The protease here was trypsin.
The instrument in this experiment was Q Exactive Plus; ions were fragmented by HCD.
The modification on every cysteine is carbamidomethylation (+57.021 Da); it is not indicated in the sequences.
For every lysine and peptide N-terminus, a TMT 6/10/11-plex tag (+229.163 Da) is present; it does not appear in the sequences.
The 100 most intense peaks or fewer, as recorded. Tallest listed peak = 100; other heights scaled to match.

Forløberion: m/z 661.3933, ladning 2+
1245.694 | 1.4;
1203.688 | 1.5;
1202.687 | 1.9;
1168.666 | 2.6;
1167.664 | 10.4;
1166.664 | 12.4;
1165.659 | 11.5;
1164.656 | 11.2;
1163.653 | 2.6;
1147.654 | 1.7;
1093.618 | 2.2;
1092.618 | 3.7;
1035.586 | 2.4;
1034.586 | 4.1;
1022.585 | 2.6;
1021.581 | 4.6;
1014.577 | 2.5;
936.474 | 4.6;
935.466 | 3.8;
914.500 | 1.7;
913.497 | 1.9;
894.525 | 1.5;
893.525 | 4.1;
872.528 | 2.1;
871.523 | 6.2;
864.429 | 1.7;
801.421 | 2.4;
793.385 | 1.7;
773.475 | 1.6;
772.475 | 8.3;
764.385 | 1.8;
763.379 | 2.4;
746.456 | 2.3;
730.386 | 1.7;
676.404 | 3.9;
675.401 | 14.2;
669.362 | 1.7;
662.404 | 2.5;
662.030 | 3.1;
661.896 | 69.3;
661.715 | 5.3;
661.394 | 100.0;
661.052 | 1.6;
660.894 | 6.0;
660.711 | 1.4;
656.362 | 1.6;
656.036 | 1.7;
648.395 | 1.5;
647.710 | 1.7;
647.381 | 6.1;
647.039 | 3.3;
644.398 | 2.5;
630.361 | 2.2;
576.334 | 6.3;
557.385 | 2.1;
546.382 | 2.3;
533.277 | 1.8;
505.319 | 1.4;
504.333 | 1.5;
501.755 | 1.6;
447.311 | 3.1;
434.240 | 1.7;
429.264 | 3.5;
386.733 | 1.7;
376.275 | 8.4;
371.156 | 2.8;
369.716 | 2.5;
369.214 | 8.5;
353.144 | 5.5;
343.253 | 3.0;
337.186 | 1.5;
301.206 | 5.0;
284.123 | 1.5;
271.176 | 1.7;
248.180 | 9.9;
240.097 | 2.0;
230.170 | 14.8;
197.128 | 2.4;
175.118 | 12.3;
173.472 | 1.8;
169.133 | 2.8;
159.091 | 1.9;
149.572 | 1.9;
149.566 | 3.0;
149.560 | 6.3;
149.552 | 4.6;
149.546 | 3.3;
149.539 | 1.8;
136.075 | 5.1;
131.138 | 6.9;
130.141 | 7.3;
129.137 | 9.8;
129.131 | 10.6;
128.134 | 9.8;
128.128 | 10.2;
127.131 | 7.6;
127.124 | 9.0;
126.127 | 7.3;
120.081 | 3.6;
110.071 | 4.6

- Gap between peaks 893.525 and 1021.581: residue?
  The gap amounts to 128.056; the matching residue is glutamine (Q) at residue mass 128.059.

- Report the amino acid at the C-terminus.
  Arginine (R)

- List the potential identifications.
  AQFVPVYLR
How sure: almost certain, 99%

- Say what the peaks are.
  imm(F) at 120.081 | tag reporter at 126.127 | tag reporter at 127.124 | tag reporter at 127.131 | tag reporter at 128.128 | tag reporter at 128.134 | tag reporter at 129.131 | tag reporter at 129.137 | tag reporter at 130.141 | tag reporter at 131.138 | imm(Y) at 136.075 | y1 at 175.118 | cleaved tag at 230.170 | y2-NH3 at 271.176 | b1 at 301.206 | b2 at 429.264 | y3-NH3 at 434.240 | b3 at 576.334 | y5-NH3 at 630.361 | y5 at 647.381 | precursor++ at 661.394 | precursor++ M+1 at 661.896 | b4 at 675.401 | b4 M+1 at 676.404 | y6 at 746.456 | b6 at 871.523 | b6 M+1 at 872.528 | y7 at 893.525 | y7 M+1 at 894.525 | y8 at 1021.581 | y8 M+1 at 1022.585 | b7 at 1034.586 | b7 M+1 at 1035.586

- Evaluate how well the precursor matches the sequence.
  Calculation gives m/z 661.3951, hence an error of -2.8 ppm.